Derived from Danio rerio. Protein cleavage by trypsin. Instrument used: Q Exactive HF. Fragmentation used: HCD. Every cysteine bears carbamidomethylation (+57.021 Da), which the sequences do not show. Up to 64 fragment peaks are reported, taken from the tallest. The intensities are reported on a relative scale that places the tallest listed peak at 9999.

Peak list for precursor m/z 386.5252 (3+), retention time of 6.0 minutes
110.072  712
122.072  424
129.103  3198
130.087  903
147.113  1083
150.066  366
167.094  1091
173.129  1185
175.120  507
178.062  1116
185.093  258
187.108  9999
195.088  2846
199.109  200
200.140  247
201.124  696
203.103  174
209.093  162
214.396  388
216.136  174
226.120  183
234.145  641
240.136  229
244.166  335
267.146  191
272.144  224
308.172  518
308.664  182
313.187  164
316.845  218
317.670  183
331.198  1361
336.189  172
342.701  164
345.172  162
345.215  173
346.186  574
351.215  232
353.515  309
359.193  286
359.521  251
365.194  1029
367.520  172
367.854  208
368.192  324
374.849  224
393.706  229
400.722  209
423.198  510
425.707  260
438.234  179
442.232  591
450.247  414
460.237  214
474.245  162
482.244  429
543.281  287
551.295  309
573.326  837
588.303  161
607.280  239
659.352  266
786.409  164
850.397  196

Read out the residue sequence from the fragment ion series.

A neutral mass of 1156.554 Da follows from the precursor at m/z 386.5252 with charge 3+.

y series (read from the C-terminus; start 19.018, water plus a proton):
y1 147.113: +128.095 = K
y2 234.145: +87.032 = S
y3 331.198: +97.053 = P
y4 460.237: +129.039 = E
y5 607.280: +147.043 = M(+15.99)
y7 850.397: +243.117 = a mass that would fit D + K, or G + W, or R + S
MH+ - last y ion: 307.16 = residues not identified by this step

b ladder (N-terminus first), start = proton (1.007):
b2 195.088: +194.081 = a mass that would fit G + H
b3 308.172: +113.084 = L/I
b4 423.198: +115.026 = D
b5 551.295: +128.097 = K

What the steps support is <gap 194.081>LDKM[Oxidation]EPSK; they leave the rest open. Any L could be I.

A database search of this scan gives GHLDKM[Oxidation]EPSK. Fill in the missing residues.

GH weighs 194.080, for the gap of 194.081.
The peptide's calculated mass is 1156.555 Da.

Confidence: 99%
Peak identities: imm H (110.07), y1-18 (129.10), y1-17 (130.09), y1 (147.11), a2 (167.09), b2 (195.09), y2-18 (216.14), y2 (234.15), b5-18^2 (267.15), b3 (308.17), y3-18 (313.19), y3 (331.20), y6-64^2 (336.19), parent-64^3 (365.19), y9^3 (367.52), y9^3 iso1 (367.85), y6^2 (368.19), y7-64^2 (393.71), b4 (423.20), y7^2 (425.71), y4-18 (442.23), y8-64^2 (450.25), y4 (460.24), y8^2 (482.24), y5-64 (543.28), b5 (551.30), y5 (607.28), y7 (850.40)